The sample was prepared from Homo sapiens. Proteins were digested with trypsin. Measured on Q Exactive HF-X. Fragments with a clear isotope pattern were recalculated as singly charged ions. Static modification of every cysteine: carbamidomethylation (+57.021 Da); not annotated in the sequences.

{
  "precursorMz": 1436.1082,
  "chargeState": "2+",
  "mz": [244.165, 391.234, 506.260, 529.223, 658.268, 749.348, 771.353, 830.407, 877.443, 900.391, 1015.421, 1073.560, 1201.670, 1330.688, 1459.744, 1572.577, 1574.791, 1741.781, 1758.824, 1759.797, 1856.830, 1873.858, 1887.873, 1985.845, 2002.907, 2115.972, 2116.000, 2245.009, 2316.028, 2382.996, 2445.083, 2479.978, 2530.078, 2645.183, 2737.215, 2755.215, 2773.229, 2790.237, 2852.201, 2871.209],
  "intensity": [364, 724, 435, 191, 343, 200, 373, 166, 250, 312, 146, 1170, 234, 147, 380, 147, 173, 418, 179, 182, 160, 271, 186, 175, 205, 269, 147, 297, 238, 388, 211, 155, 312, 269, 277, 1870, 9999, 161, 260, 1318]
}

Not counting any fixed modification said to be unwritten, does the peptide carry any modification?
Yes, it has phosphorylation on S11.

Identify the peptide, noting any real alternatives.
1. GAAEEAELEDS(+79.97)DDEEKPVKQDDFPK (0.99)

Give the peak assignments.
244.17 y2
391.23 y3
506.26 y4
529.22 b6
658.27 b7
749.35 y6
771.35 b8
877.44 y7
900.39 b9
1015.42 b10
1073.56 y9
1201.67 y10
1330.69 y11
1459.74 y12
1572.58 b15-H3PO4
1758.82 y15-H3PO4
1873.86 y16-H3PO4
2002.91 y17-H3PO4
2115.97 y18-H3PO4
2245.01 y19-H3PO4
2316.03 y20-H3PO4
2383.00 b22-H3PO4
2445.08 y21-H3PO4
2530.08 b23-H3PO4
2645.18 y23-H3PO4
2871.21 precursor